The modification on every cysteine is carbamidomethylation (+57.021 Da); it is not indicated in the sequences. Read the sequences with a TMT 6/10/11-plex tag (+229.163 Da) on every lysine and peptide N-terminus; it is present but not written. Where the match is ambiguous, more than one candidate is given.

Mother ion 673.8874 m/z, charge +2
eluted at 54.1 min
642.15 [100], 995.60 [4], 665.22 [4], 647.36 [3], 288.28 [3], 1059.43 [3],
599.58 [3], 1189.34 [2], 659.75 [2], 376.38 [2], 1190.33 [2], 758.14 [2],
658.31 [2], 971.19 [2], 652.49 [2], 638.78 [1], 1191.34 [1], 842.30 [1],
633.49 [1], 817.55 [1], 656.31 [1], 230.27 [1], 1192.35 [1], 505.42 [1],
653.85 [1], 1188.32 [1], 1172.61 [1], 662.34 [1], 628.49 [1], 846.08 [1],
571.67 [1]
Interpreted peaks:
288.28	y2 +LR
817.55	b5
1059.43	b7 +LE
665.22	precursor-H2O²⁺
Leading candidate: M(ox)QAQLLELR
Match confidence: high
Monoisotopic mass: 1345.7591 Da
Precursor mass error: +0.9 ppm
Share of listed intensity explained: 7%
Backbone bonds with an ion: 2 of 8
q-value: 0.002
Protein match: GRIP1-associated protein 1 (GRIPAP1, Q4V328)
Location: 13-21
Organism: Homo sapiens
Order not shown by the fragments: M1-L5, L6-E7, L8-R9

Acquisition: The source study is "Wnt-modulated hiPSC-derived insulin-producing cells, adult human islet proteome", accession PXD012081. The sample material stems from Homo sapiens. Conditions of this sample: run type: fraction series; material: hiPSC-derived pancreatic endocrine cells and adult pancreatic islets (mixed in TMT pool); extract: basic pH reversed-phase peptide fraction. Cleavage enzyme: trypsin. Note that the data were acquired on Orbitrap Fusion with CID fragmentation. Expect fragment mass errors of up to 0.5 m/z.